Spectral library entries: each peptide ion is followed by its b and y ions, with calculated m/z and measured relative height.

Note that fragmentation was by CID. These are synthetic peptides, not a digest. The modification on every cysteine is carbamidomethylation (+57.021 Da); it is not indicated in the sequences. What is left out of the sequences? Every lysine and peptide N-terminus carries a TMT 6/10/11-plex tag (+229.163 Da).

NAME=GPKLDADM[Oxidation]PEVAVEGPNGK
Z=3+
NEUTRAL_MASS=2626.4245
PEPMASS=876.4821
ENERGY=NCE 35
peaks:
322.7001 [2] "y(4)++"
376.2757 [3] "y(1)"
427.7968 [2] "b(4)++"
433.2972 [8] "y(2)"
465.2663 [2] "y(7)++"
485.3103 [45] "b(5)++"
520.8289 [3] "b(6)++"
547.3401 [3] "y(3)"
578.3423 [100] "b(7)++"
644.3929 [44] "y(4)"
651.8600 [29] "b(8)++"
663.3668 [6] "y(11)++"
700.3864 [8] "b(9)++"
701.4144 [95] "y(5)"
764.9077 [36] "b(10)++"
814.4419 [53] "b(11)++"
829.9165 [5] "y(14)++"
830.4570 [65] "y(6)"
849.9604 [86] "b(12)++"
899.4947 [56] "b(13)++"
929.5254 [32] "y(7)"
964.0160 [86] "b(14)++"
969.6133 [9] "b(5)"
992.5267 [42] "b(15)++"
1000.5625 [39] "y(8)"
1040.6505 [3] "b(6)"
1098.0746 [2] "b(17)++"
1099.6309 [12] "y(9)"
1155.6774 [17] "b(7)"
1228.6735 [3] "y(10)"
1302.7128 [11] "b(8)"
1325.7262 [9] "y(11)"
1472.7616 [12] "y(12)"
1658.8257 [5] "y(14)"
//

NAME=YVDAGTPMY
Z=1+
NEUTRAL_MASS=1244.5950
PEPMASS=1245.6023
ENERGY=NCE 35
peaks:
393.2336 [8] "b(1)"
410.1744 [2] "y(3)"
492.3019 [12] "b(2)"
607.3289 [75] "b(3)"
678.3660 [23] "b(4)"
735.3875 [34] "b(5)"
836.4351 [100] "b(6)"
933.4879 [3] "b(7)"
1064.5284 [31] "b(8)"
//

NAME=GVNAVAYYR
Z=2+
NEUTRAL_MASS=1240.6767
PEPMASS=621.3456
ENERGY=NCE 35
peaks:
175.1190 [3] "y(1)"
287.1917 [16] "b(1)"
338.1823 [6] "y(2)"
386.2601 [14] "b(2)"
478.2534 [1] "y(8)++"
500.3030 [19] "b(3)"
501.2456 [10] "y(3)"
571.3401 [49] "b(4)"
572.2827 [23] "y(4)"
670.4086 [57] "b(5)"
671.3511 [24] "y(5)"
741.4457 [100] "b(6)"
742.3882 [37] "y(6)"
856.4312 [33] "y(7)"
904.5090 [69] "b(7)"
955.4996 [12] "y(8)"
1067.5723 [26] "b(8)"
//

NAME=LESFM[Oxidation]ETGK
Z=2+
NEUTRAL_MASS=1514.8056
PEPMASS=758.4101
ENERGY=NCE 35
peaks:
343.2543 [44] "b(1)"
376.2757 [25] "y(1)"
433.2972 [37] "y(2)"
472.2969 [100] "b(2)"
534.3448 [82] "y(3)"
559.3289 [29] "b(3)"
587.2866 [4] "y(8)++"
663.3875 [32] "y(4)"
706.3973 [33] "b(4)"
810.4229 [19] "y(5)"
853.4327 [17] "b(5)"
957.4913 [20] "y(6)"
982.4753 [43] "b(6)"
1044.5233 [53] "y(7)"
1083.5229 [15] "b(7)"
1140.5444 [8] "b(8)"
1173.5659 [36] "y(8)"
//

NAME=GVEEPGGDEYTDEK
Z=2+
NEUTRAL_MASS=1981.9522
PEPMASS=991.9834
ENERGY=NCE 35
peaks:
287.1917 [4] "b(1)"
376.2757 [22] "y(1)"
386.2601 [11] "b(2)"
505.3183 [54] "y(2)"
515.3027 [37] "b(3)"
564.7665 [2] "y(7)++"
593.2773 [1] "y(8)++"
620.3453 [8] "y(3)"
621.7880 [2] "y(9)++"
644.3453 [68] "b(4)"
670.3144 [3] "y(10)++"
721.3929 [10] "y(4)"
734.8357 [8] "y(11)++"
741.3980 [5] "b(5)"
798.4195 [5] "b(6)"
799.3570 [3] "y(12)++"
848.8912 [5] "y(13)++"
855.4410 [7] "b(7)"
884.4563 [21] "y(5)"
970.4679 [80] "b(8)"
1013.4989 [40] "y(6)"
1099.5105 [12] "b(9)"
1128.5258 [7] "y(7)"
1185.5472 [11] "y(8)"
1242.5687 [9] "y(9)"
1262.5739 [8] "b(10)"
1339.6215 [100] "y(10)"
1363.6215 [5] "b(11)"
1468.6641 [13] "y(11)"
1478.6484 [55] "b(12)"
1597.7067 [7] "y(12)"
1607.6910 [13] "b(13)"
1696.7751 [3] "y(13)"
//

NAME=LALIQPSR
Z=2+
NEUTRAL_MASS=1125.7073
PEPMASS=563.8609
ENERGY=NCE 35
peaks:
175.1190 [11] "y(1)"
300.6768 [2] "y(5)++"
343.2543 [47] "b(1)"
359.2037 [20] "y(3)"
414.2914 [32] "b(2)"
487.2623 [11] "y(4)"
527.3754 [52] "b(3)"
600.3464 [25] "y(5)"
640.4595 [51] "b(4)"
713.4304 [30] "y(6)"
768.5181 [100] "b(5)"
784.4676 [82] "y(7)"
865.5709 [1] "b(6)"
952.6029 [21] "b(7)"
//

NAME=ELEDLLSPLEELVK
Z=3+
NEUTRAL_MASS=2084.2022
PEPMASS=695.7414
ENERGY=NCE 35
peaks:
359.2128 [2] "b(1)"
376.2757 [97] "y(1)"
423.7603 [2] "y(5)++"
472.2969 [2] "b(2)"
475.3441 [100] "y(2)"
528.8287 [29] "y(7)++"
572.3448 [10] "y(8)++"
588.4282 [15] "y(3)"
601.3395 [2] "b(3)"
628.8868 [2] "y(9)++"
685.4288 [8] "y(10)++"
716.3664 [2] "b(4)"
717.4708 [10] "y(4)"
829.4504 [6] "b(5)"
846.5134 [4] "y(5)"
942.5345 [34] "b(6)"
1029.5665 [35] "b(7)"
1056.6503 [4] "y(7)"
1143.6823 [1] "y(8)"
1239.7034 [3] "b(9)"
1368.7460 [1] "b(10)"
1497.7886 [2] "b(11)"
//

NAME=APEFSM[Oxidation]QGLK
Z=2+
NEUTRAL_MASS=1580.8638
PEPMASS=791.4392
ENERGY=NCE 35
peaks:
301.2073 [50] "b(1)"
376.2757 [50] "y(1)"
527.3027 [25] "b(3)"
546.3813 [25] "y(3)"
641.3392 [100] "y(9)++"
674.4398 [25] "y(4)"
1281.6710 [100] "y(9)"
//